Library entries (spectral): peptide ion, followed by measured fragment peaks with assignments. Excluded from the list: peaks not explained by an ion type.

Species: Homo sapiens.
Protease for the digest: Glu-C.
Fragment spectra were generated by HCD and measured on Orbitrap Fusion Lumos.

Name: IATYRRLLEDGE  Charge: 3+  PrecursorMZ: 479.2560
(102.055 16) [imm. E]
(130.050 24) [y1-H2O+]
(136.076 10) [imm. Y]
(145.097 2) [internal-AT-CO]
(148.061 28) [y1+]
(157.134 14) [a2+]
(173.092 2) [internal-AT]
(185.129 10) [b2+]
(187.071 8) [y2-H2O+]
(205.082 9) [y2+]
(302.098 2) [y3-H2O+]
(320.109 2) [y3+]
(381.225 5) [b6++]
(437.765 3) [b7++]
(494.309 3) [b8++]
(558.831 13) [b9++]
(575.796 2) [y9++]
(588.312 13) [b5-NH3+]
(607.338 10) [b10-H2O++]
(616.343 86) [b10++]
(617.310 9) [y10-H2O++]
(626.320 38) [y10++]
(635.848 8) [b11-H2O++]
(644.854 72) [b11++]
(652.833 44) [y11-H2O++]
(661.838 100) [y11++]
(857.494 3) [b7-NH3+]
Estimated probability: 99%

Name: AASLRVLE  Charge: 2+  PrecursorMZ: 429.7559
(84.045 10) [imm. E-H2O]
(86.097 33) [imm. L/I]
(102.055 8) [imm. E]
(112.087 2) [imm. R-NH3]
(115.087 64) [a2+]
(130.050 9) [y1-H2O+]
(131.081 1) [internal-AS-CO]
(143.082 35) [b2+]
(148.061 28) [y1+]
(159.076 3) [internal-AS]
(173.129 6) [internal-SL-CO]
(183.113 1) [internal-SL-H2O]
(185.165 3) [internal-VL-CO]
(201.123 4) [internal-SL]
(212.103 2) [b3-H2O+]
(213.160 2) [internal-VL]
(230.114 4) [b3+]
(261.145 6) [y2+]
(357.225 3) [internal-SLR]
(385.233 3) [y7-H2O++]
(420.751 1) [precursor-H2O++]
(456.293 4) [internal-SLRV]
(499.298 10) [b5+]
(516.315 12) [y4+]
(580.358 2) [b6-H2O+]
(598.368 10) [b6+]
(629.399 16) [y5+]
(683.457 7) [a7+]
(693.442 2) [b7-H2O+]
(698.420 4) [y6-H2O+]
(711.452 7) [b7+]
(716.431 100) [y6+]
(769.458 4) [y7-H2O+]
(787.468 19) [y7+]
Estimated probability: 99%

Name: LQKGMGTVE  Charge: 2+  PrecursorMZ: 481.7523
(84.045 16) [imm. E-H2O]
(84.081 30) [imm. K-NH3]
(86.097 62) [imm. L/I]
(101.071 4) [imm. Q]
(102.055 19) [imm. E]
(104.053 3) [imm. M]
(130.050 28) [y1-H2O+]
(131.082 2) [internal-GT-CO]
(148.061 100) [y1+]
(159.077 3) [internal-GT]
(173.129 5) [internal-TV-CO]
(189.069 1) [internal-GM]
(201.123 4) [internal-TV]
(214.155 2) [a2+]
(225.124 9) [b2-NH3+]
(229.119 1) [y2-H2O+]
(242.150 21) [b2+]
(247.129 28) [y2+]
(257.161 2) [internal-QK]
(347.139 5) [internal-GMGT]
(349.687 14) [b7-H2O++]
(358.693 2) [b7++]
(374.186 2) [internal-KGMG]
(399.222 2) [b8-H2O++]
(427.267 2) [b4+]
(558.308 4) [b5+]
(593.259 2) [y6+]
(615.330 4) [b6+]
(698.366 22) [b7-H2O+]
(703.346 4) [y7-H2O+]
(716.376 28) [b7+]
(721.355 34) [y7+]
(787.450 2) [a8+]
(797.434 6) [b8-H2O+]
(815.445 6) [b8+]
(831.401 4) [y8-H2O+]
(832.392 10) [y8-NH3+]
(849.414 8) [y8+]
Estimated probability: 99%

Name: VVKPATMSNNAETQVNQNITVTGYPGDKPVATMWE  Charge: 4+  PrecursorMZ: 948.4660
(136.076 46) [imm. Y]
(148.060 20) [y1+]
(159.092 100) [imm. W]
(171.149 6) [a2+]
(334.140 75) [y2+]
(357.153 7) [internal-NQN]
(398.204 25) [internal-PGDK]
(465.180 8) [y3+]
(470.237 10) [internal-QVNQ]
(594.324 16) [internal-PGDKPV]
(596.377 6) [b6+]
(615.796 15) [y11++]
(672.334 6) [b13++]
(686.332 6) [internal-PVATMW]
(727.420 6) [b7+]
(727.854 7) [b14-NH3++]
(736.368 9) [b14++]
(833.387 7) [y7+]
(963.968 13) [b18++]
(1011.505 7) [b19-H2O++]
(1020.513 16) [b19++]
(1021.013 23) [b19++ isotope]
(1042.526 7) [b10+]
(1054.021 8) [y19++]
(1062.532 11) [b20-NH3++]
(1076.506 6) [y9+]
(1113.558 9) [b11+]
(1133.531 8) [y10+]
(1160.558 6) [y21++]
(1212.565 9) [y11-H2O+]
(1230.582 70) [y11+]
(1242.615 14) [b12+]
(1343.655 7) [b13+]
(1450.661 11) [y13+]
(1471.728 7) [b14+]
(1551.706 9) [y14+]
(1570.795 10) [b15+]
Estimated probability: 99%